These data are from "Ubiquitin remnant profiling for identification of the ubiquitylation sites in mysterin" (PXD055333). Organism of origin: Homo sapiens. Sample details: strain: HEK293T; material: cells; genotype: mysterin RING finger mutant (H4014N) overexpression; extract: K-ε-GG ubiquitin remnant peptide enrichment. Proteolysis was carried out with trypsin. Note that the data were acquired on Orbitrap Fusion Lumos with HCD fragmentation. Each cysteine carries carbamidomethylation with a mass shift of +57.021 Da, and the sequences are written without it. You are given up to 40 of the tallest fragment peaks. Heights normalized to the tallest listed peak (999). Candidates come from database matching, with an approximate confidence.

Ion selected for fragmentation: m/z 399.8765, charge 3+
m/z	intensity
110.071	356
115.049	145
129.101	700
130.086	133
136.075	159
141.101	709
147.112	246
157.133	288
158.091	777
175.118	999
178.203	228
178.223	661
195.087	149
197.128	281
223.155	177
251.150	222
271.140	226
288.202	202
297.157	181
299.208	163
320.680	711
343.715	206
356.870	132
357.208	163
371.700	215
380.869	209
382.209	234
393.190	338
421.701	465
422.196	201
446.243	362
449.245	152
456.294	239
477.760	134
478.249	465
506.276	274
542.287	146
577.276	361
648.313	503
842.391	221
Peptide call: K(gg)IGHACELR
P(correct): 99%
Calculated mass: 1196.6084 Da | Precursor mass error: -0.6 ppm | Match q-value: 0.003 | Precursor neutral mass: 1196.608 Da | Order not shown by the fragments: K1-I2, C6-E7
Fragment ions:
Imm-H 110.071
y1-NH3 158.091
y1 175.118
y2 288.202
y6²⁺ 393.190
y7²⁺ 421.701
y4 577.276
y5 648.313
y7 842.391